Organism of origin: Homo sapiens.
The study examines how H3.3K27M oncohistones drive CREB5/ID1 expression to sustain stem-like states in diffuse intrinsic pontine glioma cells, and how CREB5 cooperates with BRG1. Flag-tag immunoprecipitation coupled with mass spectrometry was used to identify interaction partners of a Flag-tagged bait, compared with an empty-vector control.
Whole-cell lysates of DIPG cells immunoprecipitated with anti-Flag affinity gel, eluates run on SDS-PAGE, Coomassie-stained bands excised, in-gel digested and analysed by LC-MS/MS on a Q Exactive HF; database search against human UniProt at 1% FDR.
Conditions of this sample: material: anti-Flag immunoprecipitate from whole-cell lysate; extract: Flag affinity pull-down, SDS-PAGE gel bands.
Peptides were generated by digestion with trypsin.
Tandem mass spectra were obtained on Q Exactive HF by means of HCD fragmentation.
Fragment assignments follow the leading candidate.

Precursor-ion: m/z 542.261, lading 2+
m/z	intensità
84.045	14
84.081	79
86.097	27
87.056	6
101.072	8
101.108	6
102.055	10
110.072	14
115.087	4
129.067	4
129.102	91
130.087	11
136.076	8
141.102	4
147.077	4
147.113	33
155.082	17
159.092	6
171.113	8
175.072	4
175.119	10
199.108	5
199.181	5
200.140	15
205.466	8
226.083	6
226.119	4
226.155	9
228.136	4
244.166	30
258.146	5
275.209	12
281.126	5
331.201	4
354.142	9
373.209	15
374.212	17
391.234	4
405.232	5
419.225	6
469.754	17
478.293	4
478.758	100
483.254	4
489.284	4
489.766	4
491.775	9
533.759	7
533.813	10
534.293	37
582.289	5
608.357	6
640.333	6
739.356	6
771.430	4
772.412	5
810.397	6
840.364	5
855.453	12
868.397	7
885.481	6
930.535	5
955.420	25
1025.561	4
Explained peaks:
84.045	immonium E-18
84.081	immonium K-17
101.108	a1
102.055	immonium E
129.102	y1-18
130.087	y1-17
147.113	y1
199.108	b2-17
244.166	y2
331.201	y3
533.759	p-17^2
739.356	y6
840.364	b7
868.397	y7
955.420	y8
Candidate: KSEC(pam)FSSPK (prob. 0.70) or other (prob. 0.30)
Measured neutral mass: 1082.507 Da